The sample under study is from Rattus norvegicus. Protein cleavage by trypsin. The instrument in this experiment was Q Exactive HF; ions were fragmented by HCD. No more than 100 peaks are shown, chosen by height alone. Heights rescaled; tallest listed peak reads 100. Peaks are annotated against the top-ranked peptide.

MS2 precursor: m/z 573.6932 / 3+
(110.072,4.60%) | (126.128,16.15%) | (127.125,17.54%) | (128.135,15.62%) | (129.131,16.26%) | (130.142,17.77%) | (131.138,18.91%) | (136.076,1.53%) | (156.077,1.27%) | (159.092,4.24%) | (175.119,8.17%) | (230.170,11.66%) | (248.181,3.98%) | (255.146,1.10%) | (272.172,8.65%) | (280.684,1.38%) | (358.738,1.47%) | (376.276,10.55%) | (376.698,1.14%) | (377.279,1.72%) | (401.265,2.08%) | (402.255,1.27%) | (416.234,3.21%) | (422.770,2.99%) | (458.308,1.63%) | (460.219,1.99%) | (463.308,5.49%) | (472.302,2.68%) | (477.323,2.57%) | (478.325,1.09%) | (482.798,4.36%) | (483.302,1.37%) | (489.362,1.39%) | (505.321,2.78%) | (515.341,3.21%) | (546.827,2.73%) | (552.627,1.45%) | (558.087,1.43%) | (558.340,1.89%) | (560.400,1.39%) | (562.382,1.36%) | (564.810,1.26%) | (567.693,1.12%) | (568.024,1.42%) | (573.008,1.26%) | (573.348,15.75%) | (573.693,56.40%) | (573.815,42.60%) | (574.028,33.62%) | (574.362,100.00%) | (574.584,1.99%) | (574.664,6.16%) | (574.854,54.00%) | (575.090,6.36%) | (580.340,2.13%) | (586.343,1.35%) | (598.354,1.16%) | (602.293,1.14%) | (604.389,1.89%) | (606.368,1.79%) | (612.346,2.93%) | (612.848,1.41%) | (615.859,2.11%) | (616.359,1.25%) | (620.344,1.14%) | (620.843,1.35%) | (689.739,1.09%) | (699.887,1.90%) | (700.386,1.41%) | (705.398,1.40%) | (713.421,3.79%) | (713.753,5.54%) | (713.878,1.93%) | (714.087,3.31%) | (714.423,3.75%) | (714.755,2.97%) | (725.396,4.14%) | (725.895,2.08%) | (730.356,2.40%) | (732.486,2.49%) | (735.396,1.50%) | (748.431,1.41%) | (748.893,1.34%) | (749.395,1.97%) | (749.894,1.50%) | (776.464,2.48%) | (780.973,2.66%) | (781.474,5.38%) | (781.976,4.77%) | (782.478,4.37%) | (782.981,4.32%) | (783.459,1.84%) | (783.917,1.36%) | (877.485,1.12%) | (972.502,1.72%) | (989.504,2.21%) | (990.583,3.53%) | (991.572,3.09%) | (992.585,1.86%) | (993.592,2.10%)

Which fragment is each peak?
y1 +K[TMT6plex] 376.276, y2 +I 489.362, y3 +A 560.400, y5 +SE 776.464, b2²⁺ +[TMT6plex]-K[TMT6plex]E 358.738, b3²⁺ +Q 422.770, b4²⁺ +V 472.302, b6²⁺ +SE 580.340, b7²⁺ +A 615.859, p-H2O³⁺ 567.693, p-NH3³⁺ 568.024, p³⁺ 573.693, intact tag 230.170, reporter ion 126.128, reporter ion 127.125, reporter ion 128.135, reporter ion 129.131, reporter ion 130.142, reporter ion 131.138, y1 13C 377.279, p³⁺ 13C 574.028, b7²⁺ 13C 616.359

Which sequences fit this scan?
[TMT6plex]-K[TMT6plex]EQVSEAIK[TMT6plex]
Est. probability: 99%

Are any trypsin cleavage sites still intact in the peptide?
1 found, after K1.

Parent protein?
Microtubule-actin cross-linking factor 1 (Macf1, D3ZHV2), residues 1478 to 1486.

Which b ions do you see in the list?
b2, b3, b4, b6 and b7.

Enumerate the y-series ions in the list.
y1, y2, y3 and y5.